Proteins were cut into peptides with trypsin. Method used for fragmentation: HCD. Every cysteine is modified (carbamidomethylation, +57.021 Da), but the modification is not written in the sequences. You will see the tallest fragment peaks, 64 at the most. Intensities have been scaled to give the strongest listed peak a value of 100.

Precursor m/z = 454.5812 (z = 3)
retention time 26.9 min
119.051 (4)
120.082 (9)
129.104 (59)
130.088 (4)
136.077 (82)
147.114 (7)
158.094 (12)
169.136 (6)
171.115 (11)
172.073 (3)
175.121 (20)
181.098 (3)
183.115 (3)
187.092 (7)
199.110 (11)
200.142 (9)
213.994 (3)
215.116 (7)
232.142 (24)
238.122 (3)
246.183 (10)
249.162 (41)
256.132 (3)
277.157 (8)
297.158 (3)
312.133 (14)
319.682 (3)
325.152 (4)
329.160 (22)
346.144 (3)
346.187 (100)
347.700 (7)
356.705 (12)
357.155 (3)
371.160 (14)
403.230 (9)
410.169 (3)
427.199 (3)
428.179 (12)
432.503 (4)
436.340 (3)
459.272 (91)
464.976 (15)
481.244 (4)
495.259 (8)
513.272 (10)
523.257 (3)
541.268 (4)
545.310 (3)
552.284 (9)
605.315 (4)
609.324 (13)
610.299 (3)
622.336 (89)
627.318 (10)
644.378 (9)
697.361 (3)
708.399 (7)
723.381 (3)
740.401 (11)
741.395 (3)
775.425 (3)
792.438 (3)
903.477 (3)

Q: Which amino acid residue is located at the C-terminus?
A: R (arginine).

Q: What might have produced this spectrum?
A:
1. AKPTGN[+0.9840]GIYINGR - 0.95

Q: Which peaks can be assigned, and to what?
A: Imm-Y = 136.077, y1-NH3 = 158.094, int GI = 171.115, int NG = 172.073, y1 = 175.121, int PT-H2O = 181.098, b2-NH3 = 183.115, int PT = 199.110, b2 = 200.142, y2-NH3 = 215.116, y2 = 232.142, int PTG-H2O = 238.122, int IY-CO = 249.162, int PTG = 256.132, int IY = 277.157, y3-NH3 = 329.160, y3 = 346.187, int PTGN[+0.9840] = 371.160, int PTGN[+0.9840]G = 428.179, y4 = 459.272, int PTGN[+0.9840]GI = 541.268, b6-H2O = 552.284, y5-NH3 = 605.315, y5 = 622.336, b7 = 627.318, b8-NH3 = 723.381, b8 = 740.401, y7 = 792.438